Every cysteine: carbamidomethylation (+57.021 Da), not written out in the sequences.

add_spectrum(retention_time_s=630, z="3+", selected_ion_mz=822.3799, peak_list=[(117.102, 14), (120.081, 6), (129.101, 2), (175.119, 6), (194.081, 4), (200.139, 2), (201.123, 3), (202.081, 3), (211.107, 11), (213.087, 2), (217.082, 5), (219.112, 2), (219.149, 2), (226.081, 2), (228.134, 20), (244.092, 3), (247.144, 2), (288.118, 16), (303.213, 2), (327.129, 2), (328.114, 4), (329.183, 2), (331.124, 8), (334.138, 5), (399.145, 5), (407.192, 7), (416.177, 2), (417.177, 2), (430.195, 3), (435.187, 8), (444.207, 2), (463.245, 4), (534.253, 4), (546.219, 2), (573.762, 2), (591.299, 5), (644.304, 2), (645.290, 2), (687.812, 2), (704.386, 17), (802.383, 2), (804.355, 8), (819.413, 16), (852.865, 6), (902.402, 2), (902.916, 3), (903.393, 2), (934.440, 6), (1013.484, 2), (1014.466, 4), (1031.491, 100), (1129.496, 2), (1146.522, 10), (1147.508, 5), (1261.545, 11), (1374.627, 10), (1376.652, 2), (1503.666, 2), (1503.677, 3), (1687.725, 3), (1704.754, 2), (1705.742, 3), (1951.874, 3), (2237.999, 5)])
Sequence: VQTDAFVSNELDDPDDLQCKR (prob. 99%)
PTMs: only the fixed ones
Molecular formula: C102H161N29O40S
Theoretical neutral mass: 2464.1176 Da
Share of listed intensity explained: 82%
Bonds covered: 17 of 20
Measured neutral mass: 2464.118 Da
Residues the ladder does not order: V1-Q2, A5-F6, S8-N9
Marked peaks:
immonium F	120.081
y1	175.119
a2	200.139
internal-SN	202.081
b2-NH3	211.107
internal-DP	213.087
internal-TD	217.082
internal-AF	219.112
internal-FV-CO	219.149
internal-NE-H2O	226.081
b2	228.134
internal-NE	244.092
internal-FV	247.144
internal-TDA	288.118
y2	303.213
internal-DDP	328.114
b3	329.183
internal-SNE	331.124
internal-DAF	334.138
internal-QTDA	416.177
internal-VSNE	430.195
internal-TDAF	435.187
b4	444.207
y3	463.245
y9++	573.762
y4	591.299
b6-H2O	644.304
b6-NH3	645.290
y11++	687.812
y5	704.386
y6-NH3	802.383
y6	819.413
y14++	852.865
y15++	902.402
y7	934.440
y8-H2O	1013.484
y8-NH3	1014.466
y8	1031.491
y9-NH3	1129.496
y9	1146.522
y10	1261.545
y11	1374.627
y12	1503.677
y14-NH3	1687.725
y14	1704.754
y19	2237.999

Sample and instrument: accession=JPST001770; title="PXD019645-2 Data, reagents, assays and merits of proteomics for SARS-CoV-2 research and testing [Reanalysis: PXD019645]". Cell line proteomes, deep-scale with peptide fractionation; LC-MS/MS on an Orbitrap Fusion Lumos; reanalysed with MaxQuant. The protein sample was treated with trypsin for digestion. Measured on Orbitrap Fusion Lumos.